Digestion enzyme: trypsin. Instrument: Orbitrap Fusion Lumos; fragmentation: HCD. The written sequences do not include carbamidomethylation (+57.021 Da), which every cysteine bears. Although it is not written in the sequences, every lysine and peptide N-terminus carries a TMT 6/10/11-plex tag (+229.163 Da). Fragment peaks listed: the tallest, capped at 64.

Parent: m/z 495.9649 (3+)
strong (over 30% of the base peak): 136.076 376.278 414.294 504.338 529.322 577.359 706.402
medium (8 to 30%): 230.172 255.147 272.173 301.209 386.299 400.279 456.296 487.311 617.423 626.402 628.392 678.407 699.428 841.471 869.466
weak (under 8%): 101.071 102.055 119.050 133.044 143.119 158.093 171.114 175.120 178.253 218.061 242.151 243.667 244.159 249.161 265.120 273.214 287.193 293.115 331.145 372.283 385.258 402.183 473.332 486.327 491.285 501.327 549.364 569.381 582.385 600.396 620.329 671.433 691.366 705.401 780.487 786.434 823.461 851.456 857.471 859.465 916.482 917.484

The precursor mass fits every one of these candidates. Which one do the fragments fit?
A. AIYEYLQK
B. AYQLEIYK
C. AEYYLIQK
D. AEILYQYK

AIYEYLQK, choice A.

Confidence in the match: 0.99
Peak annotations:
| m/z | ion |
|---|---|
| 101.071 | imm. Q |
| 102.055 | imm. E |
| 136.076 | imm. Y |
| 230.172 | cleaved tag |
| 242.151 | LQ internal |
| 244.159 | y2-NH3(2+) |
| 265.120 | YE-CO internal |
| 273.214 | a1 |
| 293.115 | YE internal |
| 301.209 | b1 |
| 376.278 | y1 |
| 386.299 | a2 |
| 414.294 | b2 |
| 486.327 | y2-H2O |
| 487.311 | y2-NH3 |
| 504.338 | y2 |
| 549.364 | a3 |
| 577.359 | b3 |
| 600.396 | y3-NH3 |
| 617.423 | y3 |
| 678.407 | a4 |
| 706.402 | b4 |
| 780.487 | y4 |
| 841.471 | a5 |
| 851.456 | b5-H2O |
| 869.466 | b5 |
Probable second peptide in the scan: GIEVACGLALPR (3+), giving y1 175.120, y2 272.173, y3 385.258, b2 400.279, y4 456.296, b3 529.322, y5 569.381, y6 626.402, b4 628.392, b5 699.428, y7 786.434, y8 857.471, b6 859.465, b7 916.482